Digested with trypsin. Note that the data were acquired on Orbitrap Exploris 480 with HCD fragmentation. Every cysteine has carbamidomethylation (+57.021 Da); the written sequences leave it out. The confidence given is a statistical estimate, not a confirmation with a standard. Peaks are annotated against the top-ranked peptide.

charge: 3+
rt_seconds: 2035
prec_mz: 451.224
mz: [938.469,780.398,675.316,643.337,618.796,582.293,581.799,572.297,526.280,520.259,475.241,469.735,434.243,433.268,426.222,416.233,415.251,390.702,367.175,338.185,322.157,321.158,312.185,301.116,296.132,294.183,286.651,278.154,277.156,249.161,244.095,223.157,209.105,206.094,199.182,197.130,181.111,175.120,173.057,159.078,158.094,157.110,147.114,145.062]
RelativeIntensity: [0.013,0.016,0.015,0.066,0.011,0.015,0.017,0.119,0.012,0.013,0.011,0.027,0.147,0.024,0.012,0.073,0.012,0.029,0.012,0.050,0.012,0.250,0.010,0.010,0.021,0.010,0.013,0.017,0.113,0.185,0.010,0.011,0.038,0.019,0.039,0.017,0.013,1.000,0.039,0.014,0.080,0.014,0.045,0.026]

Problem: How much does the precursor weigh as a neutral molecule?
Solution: Computed: 1350.650 Da. Method: (m/z − 1.00728) × 3.

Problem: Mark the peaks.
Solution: {"y1": 175.120, "y3": 475.241, "y4": 572.297, "y4++": 286.651, "y5": 643.337, "y6": 780.398, "y6++": 390.702, "y7++": 426.222, "y8": 938.469, "y8++": 469.735, "y9++": 526.280, "b2": 173.057, "b3": 301.116, "y1-H2O": 157.110, "y1-NH3": 158.094, "y10-NH3++": 581.799, "a2": 145.062, "internal SA": 159.078, "internal AH-CO": 181.111, "internal AH": 209.105, "internal DQ": 244.095, "internal SAHA": 367.175}

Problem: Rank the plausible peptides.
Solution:
1) GDQLSAHAPYHR (firm, 99%)

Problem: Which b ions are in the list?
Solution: b2 and b3.

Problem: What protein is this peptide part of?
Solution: SSD domain-containing protein (A0A8R2R8Q2), residues 568 to 579; the same sequence is also encoded elsewhere (other genes: 6).